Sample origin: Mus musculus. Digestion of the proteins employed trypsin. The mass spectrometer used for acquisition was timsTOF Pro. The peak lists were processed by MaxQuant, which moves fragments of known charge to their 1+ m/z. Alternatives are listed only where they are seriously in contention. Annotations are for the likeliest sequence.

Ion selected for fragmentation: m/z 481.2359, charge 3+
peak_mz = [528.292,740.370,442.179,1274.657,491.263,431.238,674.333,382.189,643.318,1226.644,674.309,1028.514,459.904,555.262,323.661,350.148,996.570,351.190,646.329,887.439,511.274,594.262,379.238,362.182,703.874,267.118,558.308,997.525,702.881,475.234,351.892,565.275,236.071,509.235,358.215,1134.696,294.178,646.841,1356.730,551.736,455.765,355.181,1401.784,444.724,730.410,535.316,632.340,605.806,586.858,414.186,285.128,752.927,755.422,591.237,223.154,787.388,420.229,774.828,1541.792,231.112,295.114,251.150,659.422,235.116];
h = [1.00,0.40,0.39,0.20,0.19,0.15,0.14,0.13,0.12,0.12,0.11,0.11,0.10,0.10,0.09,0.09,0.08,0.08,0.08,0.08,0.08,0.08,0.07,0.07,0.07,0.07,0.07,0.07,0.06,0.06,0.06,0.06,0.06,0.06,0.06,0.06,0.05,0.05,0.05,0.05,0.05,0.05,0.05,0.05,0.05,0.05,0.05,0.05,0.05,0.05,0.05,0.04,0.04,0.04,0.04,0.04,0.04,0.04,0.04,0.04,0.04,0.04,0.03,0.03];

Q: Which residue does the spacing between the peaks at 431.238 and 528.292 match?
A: The interval measures 97.054 and matches proline (P), residue mass 97.053.

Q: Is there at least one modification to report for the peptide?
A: Yes, record oxidation on M1.

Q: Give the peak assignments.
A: y2 (294.178), y3 (431.238), y4 (528.292), y5 (643.318), y6 (740.370), y7 (887.439), b2 (295.114), b3 (442.179), b4 (555.262), b2-CH4SO (231.112), b4-CH4SO (491.263), a2 (267.118), a3 (414.186), precursor-CH4SO^3 (459.904), precursor-H2O^3 (475.234), internal PH (235.116), internal DPH (350.148), internal PHF (382.189), internal PDPHF (594.262)

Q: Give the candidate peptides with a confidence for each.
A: M[Oxidation]FFLFPDPHFK [0.99]

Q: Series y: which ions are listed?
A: y2, y3, y4, y5, y6 and y7.

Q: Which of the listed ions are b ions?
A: b2, b3 and b4.

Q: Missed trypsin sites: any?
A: None.